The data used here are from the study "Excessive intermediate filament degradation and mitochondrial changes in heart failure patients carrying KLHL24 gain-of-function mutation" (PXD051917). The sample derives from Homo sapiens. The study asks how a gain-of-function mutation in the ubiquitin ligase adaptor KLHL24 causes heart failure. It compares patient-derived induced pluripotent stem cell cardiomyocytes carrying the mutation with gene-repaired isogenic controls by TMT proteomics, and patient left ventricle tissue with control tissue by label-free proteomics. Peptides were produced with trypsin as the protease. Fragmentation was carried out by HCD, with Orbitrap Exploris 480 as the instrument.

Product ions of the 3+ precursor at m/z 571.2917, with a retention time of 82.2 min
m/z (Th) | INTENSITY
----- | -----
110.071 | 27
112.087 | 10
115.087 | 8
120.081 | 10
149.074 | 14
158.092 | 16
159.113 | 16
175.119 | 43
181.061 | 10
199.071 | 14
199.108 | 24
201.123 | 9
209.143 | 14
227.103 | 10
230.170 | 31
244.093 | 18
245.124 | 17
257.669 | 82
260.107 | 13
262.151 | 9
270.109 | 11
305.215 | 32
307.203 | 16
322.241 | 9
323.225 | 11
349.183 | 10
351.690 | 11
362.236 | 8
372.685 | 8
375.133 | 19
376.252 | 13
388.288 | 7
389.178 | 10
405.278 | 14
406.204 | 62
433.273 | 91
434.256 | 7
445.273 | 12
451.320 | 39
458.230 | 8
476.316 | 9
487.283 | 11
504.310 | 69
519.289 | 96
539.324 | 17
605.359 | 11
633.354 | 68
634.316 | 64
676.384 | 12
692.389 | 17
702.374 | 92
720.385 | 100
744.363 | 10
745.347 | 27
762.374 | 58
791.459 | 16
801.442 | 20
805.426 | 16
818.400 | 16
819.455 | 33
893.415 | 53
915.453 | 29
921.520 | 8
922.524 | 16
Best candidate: [+304.2071]-QAESVMQDLGSSR, very strong, 99%
Molecular formula: C63[13C]7H119N19[15N]2O26S
Matched intensity: 68%
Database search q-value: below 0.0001
From protein: E3 ubiquitin-protein ligase TRIP12 (TRIP12, Q14669)
Protein positions: 1601-1613
Fragment assignments:
ion	m/z
y1	175.119
y2	262.151
y3	349.183
y4	406.204
y5	519.289
y6	634.316
y7	762.374
y8	893.415
b1	433.273
b2	504.310
b3	633.354
b4	720.385
b5	819.455
y1-NH3	158.092
y2-NH3	245.124
y4-NH3	389.178
y7-H2O	744.363
y7-NH3	745.347
y7-H2O^2	372.685
b2-NH3	487.283
b4-H2O	702.374
b5-H2O	801.442
a1	405.278
a2	476.316
a3	605.359
a4	692.389
a5	791.459
internal QD	244.093
internal MQ	260.107
internal MQD	375.133
immonium R-NH3	112.087
whole tag	305.215